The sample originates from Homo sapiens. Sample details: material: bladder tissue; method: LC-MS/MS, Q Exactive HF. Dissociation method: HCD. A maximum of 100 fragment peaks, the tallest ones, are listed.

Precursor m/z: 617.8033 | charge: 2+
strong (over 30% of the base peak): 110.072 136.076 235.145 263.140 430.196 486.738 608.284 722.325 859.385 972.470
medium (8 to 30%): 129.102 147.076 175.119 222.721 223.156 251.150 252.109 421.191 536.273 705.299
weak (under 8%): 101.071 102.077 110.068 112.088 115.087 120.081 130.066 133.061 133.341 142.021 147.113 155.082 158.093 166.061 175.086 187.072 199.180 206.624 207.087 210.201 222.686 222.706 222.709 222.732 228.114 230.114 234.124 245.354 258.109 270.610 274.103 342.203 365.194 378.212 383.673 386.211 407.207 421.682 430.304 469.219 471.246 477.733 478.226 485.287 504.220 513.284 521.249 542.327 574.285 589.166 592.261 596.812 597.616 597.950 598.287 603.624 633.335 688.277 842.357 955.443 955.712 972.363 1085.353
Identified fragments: immonium H (110.072); immonium R-NH3 (112.088); immonium Y (136.076); y1-NH3 (158.093); y1 (175.119); int(LH-CO) (223.156); a2 (235.145); int(LH) (251.150); int(HN) (252.109); b2 (263.140); int(LHN) (365.194); y3 (407.207); y7-H2O 2+ (421.191); y7-NH3 2+ (421.682); y7 2+ (430.196); y8-H2O 2+ (477.733); y8-NH3 2+ (478.226); a4 (485.287); y8 2+ (486.738); y4-NH3 (504.220); b4 (513.284); y4 (521.249); y9 2+ (536.273); y5 (608.284); y6-NH3 (705.299); y6 (722.325); y7-NH3 (842.357); y7 (859.385); y8-NH3 (955.443); y8 (972.470)
First choice: YVLHNSNTMR
Chance of being right: 0.99
Modifications: none | Calculated monoisotopic mass: 1233.5924 Da | Precursor mass error: -0.3 ppm | Cleavages seen: 8 of 9 | Protein's organism: Homo sapiens